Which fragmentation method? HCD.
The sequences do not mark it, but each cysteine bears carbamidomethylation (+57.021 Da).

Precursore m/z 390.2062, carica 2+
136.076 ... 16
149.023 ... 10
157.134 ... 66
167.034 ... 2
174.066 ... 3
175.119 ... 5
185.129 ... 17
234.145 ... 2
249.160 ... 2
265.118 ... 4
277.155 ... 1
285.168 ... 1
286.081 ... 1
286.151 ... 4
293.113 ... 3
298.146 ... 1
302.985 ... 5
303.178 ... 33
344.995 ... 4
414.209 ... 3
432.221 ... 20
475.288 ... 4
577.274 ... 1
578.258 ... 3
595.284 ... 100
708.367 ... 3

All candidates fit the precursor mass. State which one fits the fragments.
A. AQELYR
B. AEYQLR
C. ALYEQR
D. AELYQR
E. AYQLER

Answer: C
b and y ions with a match: 2 for A, 2 for B, 7 for C, 3 for D and 2 for E.

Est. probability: 0.99
Matched peaks:
595.284  y4
157.134  a2
303.178  y2
432.221  y3
185.129  b2
136.076  imm Y
175.119  y1
286.151  y2-NH3
265.118  internal YE-CO
414.209  y3-H2O
293.113  internal YE
708.367  y5
578.258  y4-NH3
249.160  internal LY-CO
277.155  internal LY
577.274  y4-H2O
285.168  y2-H2O
298.146  y4(2+)